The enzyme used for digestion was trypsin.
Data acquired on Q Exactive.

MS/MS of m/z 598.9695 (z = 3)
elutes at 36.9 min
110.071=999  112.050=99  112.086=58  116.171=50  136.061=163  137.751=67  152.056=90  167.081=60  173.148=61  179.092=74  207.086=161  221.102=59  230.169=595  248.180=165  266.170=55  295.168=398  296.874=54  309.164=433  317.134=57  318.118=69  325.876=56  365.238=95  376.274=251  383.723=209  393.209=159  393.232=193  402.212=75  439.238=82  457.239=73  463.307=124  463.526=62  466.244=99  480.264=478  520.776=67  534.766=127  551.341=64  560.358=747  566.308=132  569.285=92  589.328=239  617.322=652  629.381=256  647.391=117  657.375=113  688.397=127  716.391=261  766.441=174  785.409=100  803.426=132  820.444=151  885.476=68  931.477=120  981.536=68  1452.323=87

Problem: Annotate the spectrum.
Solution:
- y1+ +K(+229.16), 376.274
- y2+ +S, 463.307
- y3+ +P, 560.358
- b1+ +(+229.16)-Y, 393.232
- b2+ +S, 480.264
- b3+ +H, 617.322
- b3++, 309.164
- b4+ +V, 716.391
- b5+ +S, 803.426
- b5++, 402.212
- b6+ +Q, 931.477
- b6++, 466.244
- b7++ +H, 534.766
- y4-H3PO4+, 629.381
- y5-H3PO4+, 766.441
- y5-H3PO4++, 383.723
- y7-H3PO4+, 981.536
- b5-H2O+, 785.409
- b5-H2O++, 393.209
- b6-H2O++, 457.239
- b8-H3PO4++, 569.285
- a1+, 365.238
- a3+, 589.328
- a4+, 688.397
- precursor-H3PO4+++, 566.308
- imm(H), 110.071
- tag ion, 230.169

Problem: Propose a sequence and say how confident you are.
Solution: (+229.16)-YSHVSQHS(+79.97)PSK(+229.16)
Match confidence: 99%

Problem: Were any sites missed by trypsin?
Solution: None present.

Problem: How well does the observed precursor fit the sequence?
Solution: Error in ppm: 0.0 (calculated m/z 598.9695).